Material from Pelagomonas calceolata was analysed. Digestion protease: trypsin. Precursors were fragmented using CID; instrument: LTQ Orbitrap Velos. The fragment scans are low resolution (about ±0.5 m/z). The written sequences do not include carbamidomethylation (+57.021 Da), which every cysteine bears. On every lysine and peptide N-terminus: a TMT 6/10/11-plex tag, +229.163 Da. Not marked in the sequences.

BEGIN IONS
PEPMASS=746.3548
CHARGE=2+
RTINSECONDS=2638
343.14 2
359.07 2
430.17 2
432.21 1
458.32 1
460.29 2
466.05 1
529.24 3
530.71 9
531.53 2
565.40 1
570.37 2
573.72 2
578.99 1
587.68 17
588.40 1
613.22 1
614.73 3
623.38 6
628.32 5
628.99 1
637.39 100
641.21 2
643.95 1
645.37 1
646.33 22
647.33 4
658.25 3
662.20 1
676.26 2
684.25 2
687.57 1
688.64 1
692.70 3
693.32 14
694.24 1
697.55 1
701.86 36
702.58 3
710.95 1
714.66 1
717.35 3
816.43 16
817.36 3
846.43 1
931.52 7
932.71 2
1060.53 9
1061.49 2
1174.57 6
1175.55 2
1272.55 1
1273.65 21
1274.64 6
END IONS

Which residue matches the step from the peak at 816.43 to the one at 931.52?
The gap amounts to 115.09; the matching residue is aspartate (D) at residue mass 115.03.

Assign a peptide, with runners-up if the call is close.
1. TEADVADENVEA - confident, 98%

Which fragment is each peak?
646.33 b4, 1273.65 b10, 816.43 b6, 1060.53 b8, 931.52 b7, 1274.64 b10 isotope, 1174.57 b9, 628.32 b4-H2O, 647.33 b4 isotope, 658.25 y6-H2O, 817.36 b6 isotope, 717.35 a5, 1061.49 b8 isotope, 676.26 y6, 1175.55 b9 isotope, 932.71 b7 isotope

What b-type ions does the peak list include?
b4, b6, b7, b8, b9 and b10.

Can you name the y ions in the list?
y6.

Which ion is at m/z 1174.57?
m/z 1174.57: b9, the first 9 residues (TEADVADEN), charge 1+.